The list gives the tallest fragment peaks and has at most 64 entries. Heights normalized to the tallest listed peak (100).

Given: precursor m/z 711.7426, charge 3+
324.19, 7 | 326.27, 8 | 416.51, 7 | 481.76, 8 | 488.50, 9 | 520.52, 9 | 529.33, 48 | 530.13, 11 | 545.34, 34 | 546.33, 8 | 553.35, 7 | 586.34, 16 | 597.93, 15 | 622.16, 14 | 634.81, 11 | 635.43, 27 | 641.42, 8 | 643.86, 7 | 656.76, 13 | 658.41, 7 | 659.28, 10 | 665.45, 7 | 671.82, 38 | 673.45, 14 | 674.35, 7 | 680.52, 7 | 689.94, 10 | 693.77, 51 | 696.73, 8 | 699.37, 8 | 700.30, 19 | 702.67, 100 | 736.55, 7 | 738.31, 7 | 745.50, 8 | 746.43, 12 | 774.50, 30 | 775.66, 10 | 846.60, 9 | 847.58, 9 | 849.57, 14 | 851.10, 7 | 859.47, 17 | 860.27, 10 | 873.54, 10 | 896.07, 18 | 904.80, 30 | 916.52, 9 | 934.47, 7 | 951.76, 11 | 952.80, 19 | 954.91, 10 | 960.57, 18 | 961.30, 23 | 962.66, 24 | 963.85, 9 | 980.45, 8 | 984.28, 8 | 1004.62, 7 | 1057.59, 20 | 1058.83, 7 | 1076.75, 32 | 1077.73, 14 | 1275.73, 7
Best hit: VILPNQALLNPSVTQEIQR - 99%
Modifications: none
Formula: C94H161N27O29
Calculated monoisotopic mass: 2132.1954 Da
Precursor mass error: +5.0 ppm
Bond coverage: 13 of 18
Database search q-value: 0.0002
Residues the ladder does not order: V1-I2, P4-Q6, I17-R19
Assigned peaks:
324.19, 7 unknown | 326.27, 8 b3 | 416.51, 7 unknown | 481.76, 8 b9²⁺ | 488.50, 9 unknown | 520.52, 9 unknown | 529.33, 48 y9²⁺ | 530.13, 11 unknown | 545.34, 34 y4 | 546.33, 8 y4 M+1 | 553.35, 7 unknown | 586.34, 16 y10²⁺ | 597.93, 15 unknown | 622.16, 14 b12-H2O²⁺ | 634.81, 11 unknown | 635.43, 27 unknown | 641.42, 8 unknown | 643.86, 7 unknown | 656.76, 13 unknown | 658.41, 7 unknown | 659.28, 10 unknown | 665.45, 7 b6 | 671.82, 38 unknown | 673.45, 14 y5 | 674.35, 7 y5 M+1 | 680.52, 7 b13²⁺ | 689.94, 10 unknown | 693.77, 51 unknown | 696.73, 8 unknown | 699.37, 8 y12²⁺ | 700.30, 19 unknown | 702.67, 100 unknown | 736.55, 7 b7 | 738.31, 7 unknown | 745.50, 8 unknown | 746.43, 12 unknown | 774.50, 30 y6 | 775.66, 10 y6 M+1 | 846.60, 9 unknown | 847.58, 9 unknown | 849.57, 14 b8 | 851.10, 7 unknown | 859.47, 17 b16²⁺ | 860.27, 10 unknown | 873.54, 10 y7 | 896.07, 18 unknown | 904.80, 30 y16²⁺ | 916.52, 9 unknown | 934.47, 7 unknown | 951.76, 11 unknown | 952.80, 19 unknown | 954.91, 10 unknown | 960.57, 18 y8 | 961.30, 23 y17²⁺ | 962.66, 24 b9 | 963.85, 9 b9 M+1 | 980.45, 8 unknown | 984.28, 8 unknown | 1004.62, 7 unknown | 1057.59, 20 y9 | 1058.83, 7 unknown | 1076.75, 32 b10 | 1077.73, 14 b10 M+1 | 1275.73, 7 unknown

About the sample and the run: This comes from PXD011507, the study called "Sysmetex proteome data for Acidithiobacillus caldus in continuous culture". The material is from Acidithiobacillus caldus. Recorded for this sample: strain: DSM 8584; genome: GCF_000175575.2; setting: axenic continuous culture, 38 °C; medium: Mackintosh basal salt medium with 5 mM potassium tetrathionate, pH 2.0. Peptides were produced with trypsin as the protease. MS instrument: LTQ Orbitrap Elite | fragmentation: CID. MS2 resolution: low (0.5 m/z tolerance).